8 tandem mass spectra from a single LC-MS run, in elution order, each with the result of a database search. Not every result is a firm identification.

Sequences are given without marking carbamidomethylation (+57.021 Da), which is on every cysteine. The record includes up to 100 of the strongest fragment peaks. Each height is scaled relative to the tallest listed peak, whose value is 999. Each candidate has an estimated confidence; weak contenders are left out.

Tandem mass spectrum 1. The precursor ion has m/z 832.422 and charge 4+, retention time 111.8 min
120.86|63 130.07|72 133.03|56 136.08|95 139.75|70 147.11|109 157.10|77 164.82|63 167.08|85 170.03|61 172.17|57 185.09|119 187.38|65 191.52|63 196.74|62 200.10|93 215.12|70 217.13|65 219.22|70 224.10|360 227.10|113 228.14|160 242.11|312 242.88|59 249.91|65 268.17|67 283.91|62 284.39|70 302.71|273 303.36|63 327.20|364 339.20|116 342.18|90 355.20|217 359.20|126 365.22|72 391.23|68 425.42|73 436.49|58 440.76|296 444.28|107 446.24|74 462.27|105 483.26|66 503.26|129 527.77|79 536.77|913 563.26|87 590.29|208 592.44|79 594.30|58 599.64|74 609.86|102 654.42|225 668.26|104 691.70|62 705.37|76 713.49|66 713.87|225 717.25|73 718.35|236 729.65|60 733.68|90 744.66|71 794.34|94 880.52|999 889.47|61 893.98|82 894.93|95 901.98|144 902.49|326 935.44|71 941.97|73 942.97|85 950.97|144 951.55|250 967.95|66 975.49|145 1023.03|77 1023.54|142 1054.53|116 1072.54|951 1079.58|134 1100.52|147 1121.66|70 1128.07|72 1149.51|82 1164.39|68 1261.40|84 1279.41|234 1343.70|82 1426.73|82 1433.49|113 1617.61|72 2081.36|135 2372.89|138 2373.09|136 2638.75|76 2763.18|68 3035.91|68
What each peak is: 224.10 [int. GSP-H2O]; 228.14 [b2]; 242.11 [int. GSP]; 268.17 [int. PGL]; 342.18 [b3]; 355.20 [int. GLPS]; 359.20 [y3]; 365.22 [int. PPGL]; 446.24 [y4]; 462.27 [int. PPPGL]; 483.26 [int. PSGLQ]; 503.26 [y5]; 527.77 [y11-H2O 2+]; 536.77 [y11 2+]; 590.29 [y6]; 713.87 [y15 2+]; 718.35 [y7]; 901.98 [b19-H3PO4 2+]; 941.97 [b19-H2O 2+]; 950.97 [b19 2+]; 975.49 [y10]; 1054.53 [y11-H2O]; 1072.54 [y11]; 1128.07 [b23 2+]; 1426.73 [y15]
First choice: LNNLS[Phospho]PAPHLASGSPPPGLPSGLPSGLQSGSPSR
Match probability: 0.65
Close rivals: LNNLSPAPHLASGS[Phospho]PPPGLPSGLPSGLQSGSPSR, probability 0.20; LNNLSPAPHLAS[Phospho]GSPPPGLPSGLPSGLQSGSPSR, probability 0.05
Positional isomers that this scan does not fully resolve.
From protein: SRC kinase signaling inhibitor 1 (SRCIN1, Q9C0H9) | Precursor neutral mass: 3325.659 Da

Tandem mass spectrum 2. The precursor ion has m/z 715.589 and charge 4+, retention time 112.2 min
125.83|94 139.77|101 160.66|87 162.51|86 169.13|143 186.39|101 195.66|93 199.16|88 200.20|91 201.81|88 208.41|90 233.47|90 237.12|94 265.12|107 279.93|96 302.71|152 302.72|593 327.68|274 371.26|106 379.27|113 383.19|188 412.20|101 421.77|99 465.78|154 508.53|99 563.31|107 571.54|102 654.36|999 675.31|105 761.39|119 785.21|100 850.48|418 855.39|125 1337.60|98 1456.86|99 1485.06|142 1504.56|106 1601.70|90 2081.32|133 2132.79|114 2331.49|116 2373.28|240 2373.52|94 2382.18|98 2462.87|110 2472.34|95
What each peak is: 237.12 [a2]; 265.12 [b2]; 327.68 [y6 2+]; 383.19 [int. PGLD]; 654.36 [y6]; 675.31 [int. PTFSNQ]; 850.48 [y8]; 855.39 [b8-H3PO4]
First choice: TYET[Phospho]PPPSPGLDPTFSNQPVPPDAVR
Match probability: 0.35
Close rivals: TYETPPPS[Phospho]PGLDPTFSNQPVPPDAVR, probability 0.20
Positional isomers that this scan does not fully resolve.
Precursor neutral mass: 2858.327 Da

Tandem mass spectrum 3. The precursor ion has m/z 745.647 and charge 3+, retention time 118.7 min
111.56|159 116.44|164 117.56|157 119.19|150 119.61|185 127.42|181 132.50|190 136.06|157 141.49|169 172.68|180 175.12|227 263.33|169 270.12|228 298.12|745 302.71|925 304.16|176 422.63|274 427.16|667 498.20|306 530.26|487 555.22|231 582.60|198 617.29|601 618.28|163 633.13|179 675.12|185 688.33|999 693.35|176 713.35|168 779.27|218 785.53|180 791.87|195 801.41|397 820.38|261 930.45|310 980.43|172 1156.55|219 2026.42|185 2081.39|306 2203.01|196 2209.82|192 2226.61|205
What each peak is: 175.12 [y1]; 270.12 [a2]; 298.12 [b2]; 304.16 [y2]; 427.16 [b3]; 498.20 [b4]; 530.26 [y4]; 555.22 [b5]; 617.29 [y5]; 688.33 [y6]; 791.87 [y16-H3PO4 2+]; 801.41 [y7]; 820.38 [y17-H3PO4 2+]; 930.45 [y8]; 1156.55 [y10]
First choice: [Gln->pyro-Glu]-QWEAGSAGAAS[Phospho]PEELASPEER
Match probability: 0.90
Close rivals: [Gln->pyro-Glu]-QWEAGS[Phospho]AGAASPEELASPEER, probability 0.10
Positional isomers that this scan does not fully resolve.
Formula: C91H136N25O39P | Calculated mass: 2233.9165 Da | Bond coverage: 12 of 20 | From protein: Kelch repeat and BTB domain-containing protein 11 (KBTBD11, O94819) | Precursor neutral mass: 2233.919 Da

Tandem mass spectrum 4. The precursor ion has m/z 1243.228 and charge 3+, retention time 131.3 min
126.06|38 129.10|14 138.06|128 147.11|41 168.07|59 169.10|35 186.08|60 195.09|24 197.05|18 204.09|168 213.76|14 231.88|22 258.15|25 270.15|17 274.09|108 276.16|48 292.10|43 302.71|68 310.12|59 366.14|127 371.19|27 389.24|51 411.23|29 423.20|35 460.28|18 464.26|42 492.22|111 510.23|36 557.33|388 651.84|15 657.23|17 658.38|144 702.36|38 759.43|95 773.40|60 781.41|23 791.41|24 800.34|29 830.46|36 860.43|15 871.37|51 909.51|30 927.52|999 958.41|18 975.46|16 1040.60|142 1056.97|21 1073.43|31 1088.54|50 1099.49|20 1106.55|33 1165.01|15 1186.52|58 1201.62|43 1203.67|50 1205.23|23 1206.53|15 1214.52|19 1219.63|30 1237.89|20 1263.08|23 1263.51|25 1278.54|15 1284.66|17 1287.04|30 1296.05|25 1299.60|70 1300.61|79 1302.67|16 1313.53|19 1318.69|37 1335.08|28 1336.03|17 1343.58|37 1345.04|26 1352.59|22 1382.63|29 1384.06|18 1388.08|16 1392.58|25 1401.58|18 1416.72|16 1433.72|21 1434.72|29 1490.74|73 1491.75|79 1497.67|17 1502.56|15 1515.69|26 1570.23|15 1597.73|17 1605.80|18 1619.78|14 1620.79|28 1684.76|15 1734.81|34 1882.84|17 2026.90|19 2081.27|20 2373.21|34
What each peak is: 129.10 [y1-H2O]; 147.11 [y1]; 169.10 [int. PA]; 195.09 [b2]; 258.15 [y2-H2O]; 270.15 [int. PAT]; 276.16 [y2]; 292.10 [b3-H2O]; 310.12 [b3]; 371.19 [int. PATT]; 389.24 [y3]; 411.23 [int. PALE]; 423.20 [b4]; 460.28 [y4]; 464.26 [y9 2+]; 492.22 [b5-H3PO4]; 557.33 [y5]; 651.84 [b13-H3PO4 2+]; 658.38 [y6]; 702.36 [b7-H3PO4]; 759.43 [y7]; 773.40 [b8-H3PO4]; 800.34 [b7]; 830.46 [y8]; 860.43 [b9-H3PO4]; 871.37 [b8]; 909.51 [y9-H2O]; 927.52 [y9]; 958.41 [b9]; 975.46 [b10-H3PO4]; 1040.60 [y10]; 1056.97 [y20 2+]; 1073.43 [b10]; 1088.54 [b11-H3PO4]; 1186.52 [b11]; 1201.62 [b12-H3PO4]; 1203.67 [y11]; 1206.53 [y23-NH3 2+]; 1263.08 [y24-NH3 2+]; 1299.60 [b12]; 1300.61 [b12 isotope]; 1302.67 [b13-H3PO4]; 1318.69 [y12]; 1336.03 [b25-NH3 2+]; 1382.63 [b13-H2O]; 1392.58 [b26-NH3 2+]; 1416.72 [b14-H3PO4]; 1433.72 [y13]; 1434.72 [y13 isotope]; 1490.74 [y14]; 1491.75 [y14 isotope]; 1497.67 [b14-NH3]; 1597.73 [b15-H2O]; 1619.78 [y15]; 1620.79 [y15 isotope]; 1684.76 [b16-H2O]; 1734.81 [y16]
First choice: GHDLS[Phospho]PLASDILTNTSGSM[Oxidation]DEGDDYLPATTPALEK
Match probability: 0.98
Close rivals: none in contention
Formula: C154H244N39O64PS | Calculated mass: 3726.6496 Da | Bond coverage: 26 of 34 | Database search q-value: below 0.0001 | From protein: Microtubule-associated protein 2 (MAP2, P11137) | Precursor neutral mass: 3726.662 Da

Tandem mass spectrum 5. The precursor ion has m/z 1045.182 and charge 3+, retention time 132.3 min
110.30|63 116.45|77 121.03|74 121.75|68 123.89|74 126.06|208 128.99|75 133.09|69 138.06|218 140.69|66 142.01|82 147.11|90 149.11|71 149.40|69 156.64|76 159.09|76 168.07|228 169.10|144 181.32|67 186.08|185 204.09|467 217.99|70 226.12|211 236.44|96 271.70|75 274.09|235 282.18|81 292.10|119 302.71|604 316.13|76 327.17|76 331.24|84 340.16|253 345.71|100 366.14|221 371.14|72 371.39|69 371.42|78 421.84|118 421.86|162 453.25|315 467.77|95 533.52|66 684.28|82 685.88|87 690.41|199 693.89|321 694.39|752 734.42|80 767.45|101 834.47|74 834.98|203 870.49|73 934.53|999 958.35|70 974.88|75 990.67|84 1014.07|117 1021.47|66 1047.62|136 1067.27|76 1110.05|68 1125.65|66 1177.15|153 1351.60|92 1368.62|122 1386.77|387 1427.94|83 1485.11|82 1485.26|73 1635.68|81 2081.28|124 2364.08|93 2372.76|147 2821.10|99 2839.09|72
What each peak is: 159.09 [immonium W]; 282.18 [int. PAI]; 316.13 [b2]; 327.17 [int. PQT]; 340.16 [int. PQN]; 345.71 [y6 2+]; 453.25 [int. IPQN]; 467.77 [y8 2+]; 684.28 [b6-H3PO4]; 690.41 [y6]; 693.89 [y12 2+]; 834.47 [y15 2+]; 934.53 [y8]; 1047.62 [y9]; 1368.62 [b13-H3PO4]; 1386.77 [y12]
First choice: WENQGS[Phospho]PQTSLSAPAIPQNLPFPPALHR
Match probability: 0.60
Close rivals: WENQGSPQTSLS[Phospho]APAIPQNLPFPPALHR, probability 0.15; WENQGSPQTS[Phospho]LSAPAIPQNLPFPPALHR, probability 0.10
Positional isomers that this scan does not fully resolve.
From protein: Membrane-associated guanylate kinase, WW and PDZ domain-containing protein 2 (MAGI2, Q86UL8) | Precursor neutral mass: 3132.524 Da

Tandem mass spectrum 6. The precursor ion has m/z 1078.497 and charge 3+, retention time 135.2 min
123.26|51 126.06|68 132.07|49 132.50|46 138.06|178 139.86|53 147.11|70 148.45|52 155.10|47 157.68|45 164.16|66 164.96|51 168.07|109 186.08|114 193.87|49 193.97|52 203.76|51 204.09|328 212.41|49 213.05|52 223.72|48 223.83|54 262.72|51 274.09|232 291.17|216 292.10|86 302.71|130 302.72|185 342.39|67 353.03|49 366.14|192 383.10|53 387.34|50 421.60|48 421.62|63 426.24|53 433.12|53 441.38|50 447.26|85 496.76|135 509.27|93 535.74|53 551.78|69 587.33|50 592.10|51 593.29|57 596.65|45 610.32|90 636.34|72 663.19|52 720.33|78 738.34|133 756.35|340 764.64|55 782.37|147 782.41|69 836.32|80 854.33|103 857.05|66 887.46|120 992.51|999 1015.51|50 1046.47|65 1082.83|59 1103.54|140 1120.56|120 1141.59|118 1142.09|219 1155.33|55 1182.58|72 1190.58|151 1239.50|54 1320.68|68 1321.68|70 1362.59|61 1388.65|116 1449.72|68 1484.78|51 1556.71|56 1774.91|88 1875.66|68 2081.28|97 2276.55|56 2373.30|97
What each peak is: 147.11 [y1]; 291.17 [y3]; 383.10 [b3]; 426.24 [int. SLQP]; 447.26 [y5]; 496.76 [y10 2+]; 551.78 [y11-H2O 2+]; 593.29 [y6-NH3]; 610.32 [y6]; 756.35 [b8-H3PO4]; 782.37 [y8]; 836.32 [b8-H2O]; 854.33 [b8]; 887.46 [y17 2+]; 992.51 [y10]; 1103.54 [y11-NH3]; 1120.56 [y11]; 1141.59 [y23-H3PO4 2+]; 1142.09 [y23-H3PO4 2+ isotope]; 1190.58 [y23 2+]; 1320.68 [y13]; 1321.68 [y13 isotope]; 1362.59 [b14-H3PO4]; 1449.72 [y14]
First choice: SNT[Phospho]PTSSVPSAAVT[Phospho]PLNESLQPLGDYGVGSK
Match probability: 0.40
Close rivals: S[Phospho]NTPTSSVPSAAVT[Phospho]PLNESLQPLGDYGVGSK, probability 0.25; SNT[Phospho]PTSSVPS[Phospho]AAVTPLNESLQPLGDYGVGSK, probability 0.10; S[Phospho]NTPTSSVPS[Phospho]AAVTPLNESLQPLGDYGVGSK, probability 0.05
Positional isomers that this scan does not fully resolve.
From protein: C-Jun-amino-terminal kinase-interacting protein 3 (MAPK8IP3, Q9UPT6) | Precursor neutral mass: 3232.469 Da

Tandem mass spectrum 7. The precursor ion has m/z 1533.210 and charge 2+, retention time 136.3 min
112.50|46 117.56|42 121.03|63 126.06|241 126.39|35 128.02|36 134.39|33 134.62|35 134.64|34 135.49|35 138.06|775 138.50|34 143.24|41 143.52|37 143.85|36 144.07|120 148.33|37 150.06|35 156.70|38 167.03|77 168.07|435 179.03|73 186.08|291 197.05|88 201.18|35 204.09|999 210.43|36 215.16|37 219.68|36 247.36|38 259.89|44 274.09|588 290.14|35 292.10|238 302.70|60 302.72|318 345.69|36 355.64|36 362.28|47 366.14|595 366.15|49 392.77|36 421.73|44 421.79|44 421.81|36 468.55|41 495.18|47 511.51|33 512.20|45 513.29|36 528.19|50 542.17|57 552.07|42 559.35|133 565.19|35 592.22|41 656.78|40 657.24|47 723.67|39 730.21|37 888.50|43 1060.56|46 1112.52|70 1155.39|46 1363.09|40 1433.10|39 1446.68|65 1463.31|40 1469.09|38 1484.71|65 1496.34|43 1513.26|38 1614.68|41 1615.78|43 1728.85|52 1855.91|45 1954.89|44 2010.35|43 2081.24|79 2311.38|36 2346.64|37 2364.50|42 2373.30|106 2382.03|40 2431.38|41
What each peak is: 559.35 [y5]; 888.50 [y8]; 1060.56 [y10]; 1112.52 [b11]; 1446.68 [y13]; 1855.91 [y18-H3PO4]
First choice: [Gln->pyro-Glu]-QVSVTNDGSQLGALVS[Phospho]PECGDLSEPTTLK
Match probability: 0.60
Close rivals: none in contention
Precursor neutral mass: 3064.405 Da

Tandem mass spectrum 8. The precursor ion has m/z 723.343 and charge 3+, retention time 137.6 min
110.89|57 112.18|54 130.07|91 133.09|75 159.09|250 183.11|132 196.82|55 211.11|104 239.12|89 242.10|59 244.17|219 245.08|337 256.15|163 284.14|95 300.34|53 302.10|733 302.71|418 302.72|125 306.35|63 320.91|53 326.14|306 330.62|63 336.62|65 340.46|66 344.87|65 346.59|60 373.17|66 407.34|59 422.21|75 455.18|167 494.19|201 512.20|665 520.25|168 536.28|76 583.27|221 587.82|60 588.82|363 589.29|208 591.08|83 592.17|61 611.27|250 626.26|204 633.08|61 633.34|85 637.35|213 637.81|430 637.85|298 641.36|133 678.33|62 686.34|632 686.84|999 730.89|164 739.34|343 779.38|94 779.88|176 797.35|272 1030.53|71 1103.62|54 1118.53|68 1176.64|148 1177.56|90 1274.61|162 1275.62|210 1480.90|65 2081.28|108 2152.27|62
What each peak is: 159.09 [immonium W]; 183.11 [a2]; 211.11 [b2]; 244.17 [y2]; 245.08 [int. DE]; 256.15 [int. WP-CO]; 284.14 [int. WP]; 302.10 [int. DEG]; 326.14 [b3]; 455.18 [b4]; 494.19 [b5-H2O]; 512.20 [b5]; 520.25 [int. PPPNN]; 536.28 [int. PPNNL]; 583.27 [a6]; 588.82 [y11-H3PO4 2+]; 589.29 [y10 2+]; 611.27 [b6]; 626.26 [y5]; 633.34 [int. PPPNNL]; 637.35 [y12-H3PO4 2+]; 637.81 [y11 2+]; 637.85 [y12-H3PO4 2+ isotope]; 641.36 [y6-H3PO4]; 686.34 [y12 2+]; 686.84 [y12 2+ isotope]; 739.34 [y6]; 779.38 [y13 2+]; 779.88 [y13 2+ isotope]; 797.35 [b7]; 1176.64 [y11-H3PO4]; 1177.56 [y10]; 1274.61 [y11]; 1275.62 [y11 isotope]
First choice: [Gln->pyro-Glu]-QVDEGVWPPPNNLLSQS[Phospho]PK
Match probability: 0.90
Close rivals: [Gln->pyro-Glu]-QVDEGVWPPPNNLLS[Phospho]QSPK, probability 0.10
Positional isomers that this scan does not fully resolve.
Formula: C94H143N24O33P | Calculated mass: 2166.9987 Da | Bond coverage: 11 of 18 | From protein: SRC kinase signaling inhibitor 1 (SRCIN1, Q9C0H9) | Precursor neutral mass: 2167.007 Da

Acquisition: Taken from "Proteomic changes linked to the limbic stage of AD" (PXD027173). organism=Homo sapiens. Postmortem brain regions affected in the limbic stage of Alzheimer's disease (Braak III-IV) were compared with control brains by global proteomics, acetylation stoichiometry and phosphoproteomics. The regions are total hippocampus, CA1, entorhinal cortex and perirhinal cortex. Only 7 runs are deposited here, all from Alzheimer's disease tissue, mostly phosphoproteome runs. Cryostat sections lysed in SDS/DTT, alkylated, ethanol precipitated; lysines chemically acetylated with NAS-d3 for global/acetylome, or Fe(III)-IMAC phosphopeptide enrichment; tryptic digestion; nanoLC C18 on Q Exactive HF-X, top20 or top15 DDA. Sample details: material: brain tissue, perirhinal cortex; clinical group: Alzheimer's disease (Braak stage III-IV); extract: Fe(III)-IMAC phosphopeptide enrichment. Digestion of the proteins employed trypsin. Method used for fragmentation: HCD.